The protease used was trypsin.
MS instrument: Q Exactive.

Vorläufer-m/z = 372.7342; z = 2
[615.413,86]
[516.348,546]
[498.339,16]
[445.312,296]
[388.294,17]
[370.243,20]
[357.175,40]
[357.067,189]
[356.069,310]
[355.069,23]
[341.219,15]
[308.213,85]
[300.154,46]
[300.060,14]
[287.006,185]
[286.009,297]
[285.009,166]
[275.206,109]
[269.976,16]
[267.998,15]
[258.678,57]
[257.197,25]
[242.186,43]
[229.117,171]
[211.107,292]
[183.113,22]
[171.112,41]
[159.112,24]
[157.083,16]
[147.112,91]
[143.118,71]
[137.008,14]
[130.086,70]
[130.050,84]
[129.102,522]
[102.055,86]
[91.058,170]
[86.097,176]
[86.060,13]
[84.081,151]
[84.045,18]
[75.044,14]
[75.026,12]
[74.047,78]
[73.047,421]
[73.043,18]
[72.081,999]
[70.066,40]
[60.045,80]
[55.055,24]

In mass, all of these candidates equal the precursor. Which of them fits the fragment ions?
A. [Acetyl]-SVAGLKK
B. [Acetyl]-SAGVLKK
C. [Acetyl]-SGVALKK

A: [Acetyl]-SVAGLKK.

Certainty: secure, 99%
What each peak is: 60.045 Imm-S, 72.081 Imm-V, 84.081 Imm-K-NH3, 86.097 Imm-L/I, 102.055 a1, 129.102 y1-H2O, 130.050 b1, 130.086 y1-NH3, 143.118 int VA-CO, 147.112 y1, 171.112 int VA, 211.107 b2-H2O, 229.117 b2, 242.186 int LK, 257.197 y2-H2O, 258.678 y5++, 275.206 y2, 300.154 b3, 308.213 y6++, 341.219 int VAGL, 357.175 b4, 370.243 int AGLK, 388.294 y3, 445.312 y4, 516.348 y5, 615.413 y6